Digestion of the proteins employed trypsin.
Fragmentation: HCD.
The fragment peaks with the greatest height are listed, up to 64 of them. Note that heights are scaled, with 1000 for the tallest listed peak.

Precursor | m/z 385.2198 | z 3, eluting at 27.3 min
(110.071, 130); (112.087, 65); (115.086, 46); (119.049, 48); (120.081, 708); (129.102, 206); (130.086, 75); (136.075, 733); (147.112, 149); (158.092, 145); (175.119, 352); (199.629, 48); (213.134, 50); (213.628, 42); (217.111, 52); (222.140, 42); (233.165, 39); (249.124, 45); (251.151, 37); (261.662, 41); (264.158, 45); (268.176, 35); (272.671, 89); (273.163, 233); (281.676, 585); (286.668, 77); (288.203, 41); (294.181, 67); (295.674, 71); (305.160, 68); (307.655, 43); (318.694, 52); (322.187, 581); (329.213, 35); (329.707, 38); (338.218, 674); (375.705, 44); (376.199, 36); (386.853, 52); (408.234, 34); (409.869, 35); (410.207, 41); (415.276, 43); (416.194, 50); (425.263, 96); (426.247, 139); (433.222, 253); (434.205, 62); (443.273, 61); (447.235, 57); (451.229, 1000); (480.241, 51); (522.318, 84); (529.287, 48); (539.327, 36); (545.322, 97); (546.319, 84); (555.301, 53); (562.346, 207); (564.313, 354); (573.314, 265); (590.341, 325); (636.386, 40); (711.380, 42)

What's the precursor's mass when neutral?
Neutral mass = 3 × (m/z − 1.00728) = 1152.638 Da.

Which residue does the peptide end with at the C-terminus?
Arginine (R)

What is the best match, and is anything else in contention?
1. KRGTFIEFR - 99%

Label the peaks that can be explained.
y1 at 175.119; y2 at 322.187; y3 at 451.229; y4 at 564.313; y5 at 711.380; b4 at 443.273; b4 2+ at 222.140; b5 at 590.341; b5 2+ at 295.674; y1-NH3 at 158.092; y2-NH3 at 305.160; y3-H2O at 433.222; y3-NH3 at 434.205; y3-H2O 2+ at 217.111; b2-NH3 at 268.176; b4-H2O at 425.263; b4-NH3 at 426.247; b4-H2O 2+ at 213.134; b4-NH3 2+ at 213.628; b5-NH3 at 573.314; b5-H2O 2+ at 286.668; a4 at 415.276; a5 at 562.346; int(TF) at 249.124; imm. R-NH3 at 112.087; imm. F at 120.081